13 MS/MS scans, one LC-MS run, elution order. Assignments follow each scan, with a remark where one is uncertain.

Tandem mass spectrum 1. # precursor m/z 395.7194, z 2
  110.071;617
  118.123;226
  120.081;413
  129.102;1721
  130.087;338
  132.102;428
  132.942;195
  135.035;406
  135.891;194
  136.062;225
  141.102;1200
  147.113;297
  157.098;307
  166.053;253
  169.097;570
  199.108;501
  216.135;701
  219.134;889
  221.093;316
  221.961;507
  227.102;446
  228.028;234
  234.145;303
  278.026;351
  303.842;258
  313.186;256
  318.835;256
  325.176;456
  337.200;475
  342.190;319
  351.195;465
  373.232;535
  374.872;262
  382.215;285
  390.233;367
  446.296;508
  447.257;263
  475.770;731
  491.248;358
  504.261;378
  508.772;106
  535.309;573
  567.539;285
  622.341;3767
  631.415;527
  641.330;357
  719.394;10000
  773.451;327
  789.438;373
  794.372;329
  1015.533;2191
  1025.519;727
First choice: APSKTSSL, probability 90%
Explained intensity: 51%; Backbone bonds with an ion: 5 of 7; From protein: Serine/threonine-protein kinase MRCK beta (CDC42BPB, Q9Y5S2); Residues: 1185-1192; Taxon: Homo sapiens; Precursor neutral mass: 789.424 Da
Annotation:
| m/z | ion |
|---|---|
| 719.394 | y(7)+ |
| 622.341 | y(6)+ |
| 141.102 | a(2)+ |
| 219.134 | y(2)+ |
| 216.135 | internal SK |
| 535.309 | y(5)+ |
| 169.097 | b(2)+ |
| 351.195 | y(7)-H2O++ |
| 132.102 | y(1)+ |
| 641.330 | b(7)-H2O+ |
| 313.186 | internal PSK |

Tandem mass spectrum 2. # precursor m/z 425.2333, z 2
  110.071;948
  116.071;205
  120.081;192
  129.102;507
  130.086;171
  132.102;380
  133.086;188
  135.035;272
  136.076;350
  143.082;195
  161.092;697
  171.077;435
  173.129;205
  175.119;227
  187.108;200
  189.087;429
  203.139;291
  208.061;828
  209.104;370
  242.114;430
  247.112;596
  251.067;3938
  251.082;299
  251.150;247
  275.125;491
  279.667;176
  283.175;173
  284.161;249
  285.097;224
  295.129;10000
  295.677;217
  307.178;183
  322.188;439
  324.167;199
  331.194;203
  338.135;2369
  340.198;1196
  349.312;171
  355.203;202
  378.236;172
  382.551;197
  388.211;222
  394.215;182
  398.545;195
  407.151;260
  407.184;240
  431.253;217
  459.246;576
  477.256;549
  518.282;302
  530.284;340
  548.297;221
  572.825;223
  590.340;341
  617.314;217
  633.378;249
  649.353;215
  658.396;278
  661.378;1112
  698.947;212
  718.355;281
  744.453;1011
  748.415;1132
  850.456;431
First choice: TSALHHAL, probability 99%
Explained intensity: 25%; Backbone bonds with an ion: 7 of 7; From protein: Myomegalin (PDE4DIP, Q5VU43); Residues: 2237-2244; Taxon: Homo sapiens; Precursor neutral mass: 848.452 Da
Annotation:
| m/z | ion |
|---|---|
| 340.198 | y(3)+ |
| 748.415 | y(7)+ |
| 661.378 | y(6)+ |
| 110.071 | imm(H) |
| 161.092 | a(2)+ |
| 459.246 | y(4)-H2O+ |
| 477.256 | y(4)+ |
| 322.188 | y(3)-H2O+ |
| 171.077 | b(2)-H2O+ |
| 242.114 | b(3)-H2O+ |
| 189.087 | b(2)+ |
| 132.102 | y(1)+ |
| 590.340 | y(5)+ |
| 203.139 | y(2)+ |
| 388.211 | internal LHH |
| 295.677 | y(5)++ |
| 331.194 | y(6)++ |
| 324.167 | b(6)++ |

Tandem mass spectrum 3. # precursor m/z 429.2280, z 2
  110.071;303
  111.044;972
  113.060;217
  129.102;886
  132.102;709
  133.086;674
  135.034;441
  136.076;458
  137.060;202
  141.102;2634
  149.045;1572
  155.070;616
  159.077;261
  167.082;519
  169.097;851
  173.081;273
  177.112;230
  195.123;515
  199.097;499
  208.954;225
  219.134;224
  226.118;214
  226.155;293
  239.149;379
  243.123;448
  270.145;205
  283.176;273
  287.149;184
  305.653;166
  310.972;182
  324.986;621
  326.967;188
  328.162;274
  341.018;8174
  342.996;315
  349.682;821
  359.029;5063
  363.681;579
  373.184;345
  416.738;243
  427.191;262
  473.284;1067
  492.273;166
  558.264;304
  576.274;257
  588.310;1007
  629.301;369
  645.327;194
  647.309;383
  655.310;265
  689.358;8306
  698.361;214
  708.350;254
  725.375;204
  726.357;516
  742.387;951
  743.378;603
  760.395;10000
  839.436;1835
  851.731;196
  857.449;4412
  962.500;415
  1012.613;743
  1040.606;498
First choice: PATDRNAL, probability 95%
Explained intensity: 49%; Backbone bonds with an ion: 6 of 7; From protein: Eukaryotic translation initiation factor 3 subunit E (EIF3E, P60228); Residues: 159-166; Taxon: Homo sapiens; Precursor neutral mass: 856.441 Da
Annotation:
| m/z | ion |
|---|---|
| 760.395 | y(7)+ |
| 689.358 | y(6)+ |
| 857.449 | parent+ |
| 141.102 | a(2)+ |
| 473.284 | y(4)+ |
| 588.310 | y(5)+ |
| 742.387 | y(7)-H2O+ |
| 169.097 | b(2)+ |
| 132.102 | y(1)+ |
| 363.681 | b(7)++ |
| 726.357 | b(7)+ |
| 373.184 | internal TDR |
| 328.162 | b(6)++ |
| 655.310 | b(6)+ |
| 698.361 | a(7)+ |
| 270.145 | b(3)+ |

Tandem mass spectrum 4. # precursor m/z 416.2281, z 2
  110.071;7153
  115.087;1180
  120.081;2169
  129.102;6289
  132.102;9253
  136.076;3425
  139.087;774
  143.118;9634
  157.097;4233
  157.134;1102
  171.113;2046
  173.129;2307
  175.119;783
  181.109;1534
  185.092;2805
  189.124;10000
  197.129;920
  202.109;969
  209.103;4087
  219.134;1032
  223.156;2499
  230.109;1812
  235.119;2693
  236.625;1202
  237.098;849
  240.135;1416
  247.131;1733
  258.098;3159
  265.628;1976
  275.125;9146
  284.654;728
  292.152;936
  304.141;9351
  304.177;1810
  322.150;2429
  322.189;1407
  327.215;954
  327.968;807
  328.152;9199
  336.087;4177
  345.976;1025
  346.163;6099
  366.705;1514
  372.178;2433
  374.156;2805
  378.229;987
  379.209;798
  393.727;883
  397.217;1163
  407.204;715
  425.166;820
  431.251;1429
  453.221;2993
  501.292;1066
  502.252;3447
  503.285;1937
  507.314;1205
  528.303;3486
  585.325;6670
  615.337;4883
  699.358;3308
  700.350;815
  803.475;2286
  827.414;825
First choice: not identified
Precursor neutral mass: 830.442 Da

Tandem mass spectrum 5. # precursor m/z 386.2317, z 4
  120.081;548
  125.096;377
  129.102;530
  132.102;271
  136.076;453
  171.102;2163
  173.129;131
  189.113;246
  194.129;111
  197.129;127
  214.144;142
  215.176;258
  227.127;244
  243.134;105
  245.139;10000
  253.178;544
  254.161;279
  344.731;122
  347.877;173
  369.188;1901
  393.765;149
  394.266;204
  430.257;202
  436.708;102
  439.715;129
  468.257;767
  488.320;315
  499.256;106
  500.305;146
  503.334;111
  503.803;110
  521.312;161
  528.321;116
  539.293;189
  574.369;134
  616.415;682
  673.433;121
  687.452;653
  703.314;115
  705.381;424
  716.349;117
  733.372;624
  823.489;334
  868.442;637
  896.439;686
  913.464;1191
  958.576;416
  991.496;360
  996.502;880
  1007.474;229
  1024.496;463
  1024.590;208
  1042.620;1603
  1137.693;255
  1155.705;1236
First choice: RRNWIEALRKTV, probability 80% or none of these, probability 20%
Precursor neutral mass: 1540.898 Da
Annotation:
| m/z | ion |
|---|---|
| 616.415 | y(5)+ |
| 687.452 | y(6)+ |
| 503.334 | y(4)+ |
Probably co-isolated: RPDVAKRLSL/3 at m/z 385.57, with y(1)+ 132.102, b(2)+ 254.161, b(3)+ 369.188, b(4)+ 468.257, y(4)+ 488.320, b(5)+ 539.293, b(7)+ 823.489

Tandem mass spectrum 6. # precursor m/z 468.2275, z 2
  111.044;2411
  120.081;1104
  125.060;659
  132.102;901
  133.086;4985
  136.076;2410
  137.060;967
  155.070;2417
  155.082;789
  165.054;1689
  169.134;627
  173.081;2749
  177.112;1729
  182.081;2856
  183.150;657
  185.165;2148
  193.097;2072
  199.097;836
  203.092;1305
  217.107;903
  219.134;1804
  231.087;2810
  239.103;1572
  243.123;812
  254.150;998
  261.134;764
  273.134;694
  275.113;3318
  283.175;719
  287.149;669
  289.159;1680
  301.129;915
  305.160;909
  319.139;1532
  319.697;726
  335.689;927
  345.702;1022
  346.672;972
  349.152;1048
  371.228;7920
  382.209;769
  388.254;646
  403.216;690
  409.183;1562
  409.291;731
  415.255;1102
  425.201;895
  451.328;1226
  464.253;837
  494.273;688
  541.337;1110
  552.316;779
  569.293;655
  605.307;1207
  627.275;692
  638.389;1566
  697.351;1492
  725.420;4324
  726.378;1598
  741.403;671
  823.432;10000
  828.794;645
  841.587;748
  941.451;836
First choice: unknown
Precursor neutral mass: 934.440 Da

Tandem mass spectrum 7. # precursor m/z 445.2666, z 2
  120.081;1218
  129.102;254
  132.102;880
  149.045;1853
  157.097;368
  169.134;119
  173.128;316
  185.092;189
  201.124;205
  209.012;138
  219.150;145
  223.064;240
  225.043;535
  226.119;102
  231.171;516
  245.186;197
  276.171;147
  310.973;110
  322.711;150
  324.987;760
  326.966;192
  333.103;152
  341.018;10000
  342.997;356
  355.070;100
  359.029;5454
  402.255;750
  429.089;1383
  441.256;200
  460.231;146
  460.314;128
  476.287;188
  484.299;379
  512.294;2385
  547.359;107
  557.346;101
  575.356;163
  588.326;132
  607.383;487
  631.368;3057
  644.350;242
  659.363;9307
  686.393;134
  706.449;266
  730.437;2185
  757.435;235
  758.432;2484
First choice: ARAAAAFVL, probability 80% or none of these, probability 20%
Precursor neutral mass: 888.519 Da
Annotation:
| m/z | ion |
|---|---|
| 659.363 | b(7)+ |
| 631.368 | a(7)+ |
| 758.432 | b(8)+ |
| 512.294 | b(6)+ |
| 730.437 | a(8)+ |
| 120.081 | imm(F) |
| 132.102 | y(1)+ |
| 231.171 | y(2)+ |
| 484.299 | a(6)+ |
| 441.256 | b(5)+ |

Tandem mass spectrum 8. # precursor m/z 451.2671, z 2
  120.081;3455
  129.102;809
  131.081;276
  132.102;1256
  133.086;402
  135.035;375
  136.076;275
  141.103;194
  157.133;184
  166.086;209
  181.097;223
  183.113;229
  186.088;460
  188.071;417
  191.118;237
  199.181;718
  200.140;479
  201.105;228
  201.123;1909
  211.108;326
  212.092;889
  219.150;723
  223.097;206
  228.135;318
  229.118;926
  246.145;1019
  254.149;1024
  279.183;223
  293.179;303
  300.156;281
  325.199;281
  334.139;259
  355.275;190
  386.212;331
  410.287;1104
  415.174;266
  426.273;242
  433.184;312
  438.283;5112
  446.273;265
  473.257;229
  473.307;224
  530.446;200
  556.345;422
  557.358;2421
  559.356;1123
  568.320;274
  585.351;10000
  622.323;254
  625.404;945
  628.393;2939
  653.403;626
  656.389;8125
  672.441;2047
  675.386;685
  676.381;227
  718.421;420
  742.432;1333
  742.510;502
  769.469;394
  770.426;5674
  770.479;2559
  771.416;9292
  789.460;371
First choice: RPALFANL, probability 85% or none of these, probability 15%
Explained intensity: 58%; Backbone bonds with an ion: 5 of 7; From protein: Myb-binding protein 1A (MYBBP1A, Q9BQG0); Residues: 130-137; Taxon: Homo sapiens; Precursor neutral mass: 900.520 Da
Annotation:
| m/z | ion |
|---|---|
| 585.351 | b(5)+ |
| 656.389 | b(6)+ |
| 770.426 | b(7)+ |
| 438.283 | b(4)+ |
| 120.081 | imm(F) |
| 628.393 | a(6)+ |
| 557.358 | a(5)+ |
| 742.432 | a(7)+ |
| 132.102 | y(1)+ |
| 410.287 | a(4)+ |
| 246.145 | y(2)+ |
| 229.118 | y(2)-NH3+ |
| 186.088 | internal AN |
| 228.135 | y(2)-H2O+ |
| 293.179 | b(5)++ |
| 300.156 | y(3)-NH3+ |
| 325.199 | b(3)+ |
| 568.320 | b(5)-NH3+ |

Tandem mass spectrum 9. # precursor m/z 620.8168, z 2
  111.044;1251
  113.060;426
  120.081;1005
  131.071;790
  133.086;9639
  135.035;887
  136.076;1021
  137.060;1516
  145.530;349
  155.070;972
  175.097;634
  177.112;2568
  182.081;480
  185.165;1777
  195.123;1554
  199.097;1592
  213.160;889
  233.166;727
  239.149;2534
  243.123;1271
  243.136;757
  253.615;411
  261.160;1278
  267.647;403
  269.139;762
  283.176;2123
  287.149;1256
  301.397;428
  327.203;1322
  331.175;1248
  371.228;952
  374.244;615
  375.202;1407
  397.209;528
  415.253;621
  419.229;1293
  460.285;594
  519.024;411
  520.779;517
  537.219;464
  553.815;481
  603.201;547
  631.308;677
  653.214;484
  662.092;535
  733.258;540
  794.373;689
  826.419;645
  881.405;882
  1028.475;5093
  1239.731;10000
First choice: VLFSYSFSYK, probability 95%
Explained intensity: 19%; Backbone bonds with an ion: 5 of 9; From protein: ATP synthase F(0) complex subunit f, mitochondrial (ATP5MF, P56134); Residues: 74-83; Taxon: Homo sapiens; Precursor neutral mass: 1239.619 Da
Annotation:
| m/z | ion |
|---|---|
| 1028.475 | y(8)+ |
| 185.165 | a(2)+ |
| 136.076 | imm(Y) |
| 120.081 | imm(F) |
| 213.160 | b(2)+ |
| 881.405 | y(7)+ |
| 794.373 | y(6)+ |
| 631.308 | y(5)+ |
| 826.419 | b(7)-H2O+ |
| 397.209 | y(3)+ |

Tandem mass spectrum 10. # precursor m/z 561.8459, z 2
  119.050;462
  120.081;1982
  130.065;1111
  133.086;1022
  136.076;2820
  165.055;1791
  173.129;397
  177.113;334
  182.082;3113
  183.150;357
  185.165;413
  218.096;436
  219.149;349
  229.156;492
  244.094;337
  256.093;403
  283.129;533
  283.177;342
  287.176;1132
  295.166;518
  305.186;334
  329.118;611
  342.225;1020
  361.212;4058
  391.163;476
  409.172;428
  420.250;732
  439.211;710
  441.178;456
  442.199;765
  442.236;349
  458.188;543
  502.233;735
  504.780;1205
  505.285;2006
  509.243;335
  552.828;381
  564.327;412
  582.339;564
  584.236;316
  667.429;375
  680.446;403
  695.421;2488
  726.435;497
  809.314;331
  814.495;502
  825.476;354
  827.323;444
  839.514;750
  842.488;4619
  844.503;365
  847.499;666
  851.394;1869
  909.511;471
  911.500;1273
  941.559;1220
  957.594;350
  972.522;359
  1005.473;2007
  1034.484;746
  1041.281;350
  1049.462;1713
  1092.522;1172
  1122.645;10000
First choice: none found
Precursor neutral mass: 1121.677 Da

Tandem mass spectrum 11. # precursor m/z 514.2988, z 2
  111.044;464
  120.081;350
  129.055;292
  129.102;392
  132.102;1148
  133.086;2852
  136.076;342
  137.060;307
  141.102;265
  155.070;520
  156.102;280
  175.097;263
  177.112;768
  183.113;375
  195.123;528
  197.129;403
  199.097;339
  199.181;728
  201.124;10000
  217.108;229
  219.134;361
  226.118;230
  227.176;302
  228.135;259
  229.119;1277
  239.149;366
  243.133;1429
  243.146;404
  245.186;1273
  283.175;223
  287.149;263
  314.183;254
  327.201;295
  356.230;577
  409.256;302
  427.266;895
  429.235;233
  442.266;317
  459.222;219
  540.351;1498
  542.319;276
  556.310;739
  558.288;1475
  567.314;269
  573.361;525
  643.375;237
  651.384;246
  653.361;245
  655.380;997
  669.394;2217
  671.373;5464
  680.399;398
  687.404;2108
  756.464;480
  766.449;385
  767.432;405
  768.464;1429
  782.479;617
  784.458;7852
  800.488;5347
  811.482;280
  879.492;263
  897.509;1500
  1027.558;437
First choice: no reliable match
Precursor neutral mass: 1026.583 Da

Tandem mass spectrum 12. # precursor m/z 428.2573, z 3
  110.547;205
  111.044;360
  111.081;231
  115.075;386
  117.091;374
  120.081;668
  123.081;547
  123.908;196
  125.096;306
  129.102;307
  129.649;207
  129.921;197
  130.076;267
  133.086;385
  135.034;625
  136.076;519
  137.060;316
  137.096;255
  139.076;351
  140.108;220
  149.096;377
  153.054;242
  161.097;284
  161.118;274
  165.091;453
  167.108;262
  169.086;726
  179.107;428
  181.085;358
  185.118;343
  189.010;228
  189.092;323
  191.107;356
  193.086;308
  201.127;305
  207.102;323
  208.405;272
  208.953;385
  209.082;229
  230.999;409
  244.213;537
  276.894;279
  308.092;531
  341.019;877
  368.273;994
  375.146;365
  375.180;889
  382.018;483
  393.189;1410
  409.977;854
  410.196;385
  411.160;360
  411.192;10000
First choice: no reliable match
Precursor neutral mass: 1281.750 Da

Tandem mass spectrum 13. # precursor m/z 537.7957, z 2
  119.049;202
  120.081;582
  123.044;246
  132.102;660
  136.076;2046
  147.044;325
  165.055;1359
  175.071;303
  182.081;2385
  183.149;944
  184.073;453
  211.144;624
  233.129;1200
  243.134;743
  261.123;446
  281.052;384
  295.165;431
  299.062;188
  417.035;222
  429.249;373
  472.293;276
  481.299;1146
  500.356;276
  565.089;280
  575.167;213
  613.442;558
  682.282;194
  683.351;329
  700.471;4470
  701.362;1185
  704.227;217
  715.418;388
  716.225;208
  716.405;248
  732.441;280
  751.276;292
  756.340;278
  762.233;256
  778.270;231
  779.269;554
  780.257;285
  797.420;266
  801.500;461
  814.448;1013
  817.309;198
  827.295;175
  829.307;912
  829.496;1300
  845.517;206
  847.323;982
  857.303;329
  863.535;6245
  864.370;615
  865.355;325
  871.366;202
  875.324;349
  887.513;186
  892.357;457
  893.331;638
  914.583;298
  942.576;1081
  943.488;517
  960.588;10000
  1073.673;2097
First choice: APIFASNLEL, probability 80% or none of these, probability 20%
Precursor neutral mass: 1073.577 Da
Annotation:
| m/z | ion |
|---|---|
| 701.362 | b(7)+ |
| 814.448 | b(8)+ |
| 243.134 | y(2)-H2O+ |
| 132.102 | y(1)+ |
| 120.081 | imm(F) |
| 943.488 | b(9)+ |
| 429.249 | b(4)+ |
| 683.351 | b(7)-H2O+ |
| 797.420 | b(8)-NH3+ |
Probably co-isolated: LPYSIRVLL/2 at m/z 537.34, with b(2)+ 211.144, y(4)+ 500.356, y(5)+ 613.442, y(6)+ 700.471, b(7)+ 829.496, y(7)+ 863.535, b(8)+ 942.576, y(8)+ 960.588

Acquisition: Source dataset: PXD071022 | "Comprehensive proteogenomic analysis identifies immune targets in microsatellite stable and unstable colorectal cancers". Source species: Homo sapiens. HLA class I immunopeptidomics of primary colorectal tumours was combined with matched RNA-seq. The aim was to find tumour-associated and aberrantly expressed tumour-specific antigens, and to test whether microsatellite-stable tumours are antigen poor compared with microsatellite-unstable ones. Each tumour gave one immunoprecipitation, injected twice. Sample conditions: material: primary tumor tissue (colon); clinical group: colorectal adenocarcinoma; extract: HLA class I peptides (W6/32 immunoprecipitation). Measurement was carried out with no protease digestion. The instrument in this experiment was Orbitrap Ascend.